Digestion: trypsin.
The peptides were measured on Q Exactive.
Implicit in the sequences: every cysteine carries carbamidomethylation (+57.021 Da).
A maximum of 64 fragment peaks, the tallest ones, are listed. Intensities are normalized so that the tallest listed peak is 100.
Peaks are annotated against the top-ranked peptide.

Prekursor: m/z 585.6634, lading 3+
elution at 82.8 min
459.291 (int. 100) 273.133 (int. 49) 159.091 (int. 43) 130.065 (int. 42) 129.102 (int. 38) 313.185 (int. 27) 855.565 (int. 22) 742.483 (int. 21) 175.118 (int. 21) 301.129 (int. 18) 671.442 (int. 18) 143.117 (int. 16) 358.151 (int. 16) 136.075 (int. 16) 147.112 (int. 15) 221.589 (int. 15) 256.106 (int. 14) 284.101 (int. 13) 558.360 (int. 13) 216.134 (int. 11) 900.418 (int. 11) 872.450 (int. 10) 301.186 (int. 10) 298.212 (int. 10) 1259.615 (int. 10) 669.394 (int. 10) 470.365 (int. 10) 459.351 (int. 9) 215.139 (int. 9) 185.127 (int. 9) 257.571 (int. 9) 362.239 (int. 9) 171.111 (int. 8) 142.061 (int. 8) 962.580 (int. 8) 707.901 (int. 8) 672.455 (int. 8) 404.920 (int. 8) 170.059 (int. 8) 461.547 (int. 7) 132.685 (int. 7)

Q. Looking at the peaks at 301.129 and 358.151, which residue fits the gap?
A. The distance between the peaks is 57.022, which fits the residue mass of glycine (G), 57.021.

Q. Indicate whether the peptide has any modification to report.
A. No, none to report.

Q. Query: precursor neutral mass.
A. 1753.968 Da, calculated as (m/z − 1.00728) × 3.

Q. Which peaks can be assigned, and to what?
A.
* 147.112 = y1 +K
* 362.239 = y3 +SK
* 459.291 = y4 +P
* 558.360 = y5 +V
* 671.442 = y6 +L
* 742.483 = y7 +A
* 855.565 = y8 +L
* 301.129 = b2 +NW
* 358.151 = b3 +G
* 900.418 = b9
* 129.102 = y1-H2O
* 284.101 = b2-NH3
* 273.133 = a2
* 143.117 = GL-CO internal
* 171.111 = GL internal
* 185.127 = LA internal
* 216.134 = SK internal
* 298.212 = ILA internal
* 313.185 = PSK internal
* 159.091 = Imm-W

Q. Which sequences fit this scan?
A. NWGLGSDGILALVPSKK (0.99)

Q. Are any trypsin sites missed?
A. 1, C-terminal to K16.

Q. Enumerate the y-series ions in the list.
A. y1, y3, y4, y5, y6, y7 and y8.

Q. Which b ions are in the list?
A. b2, b3 and b9.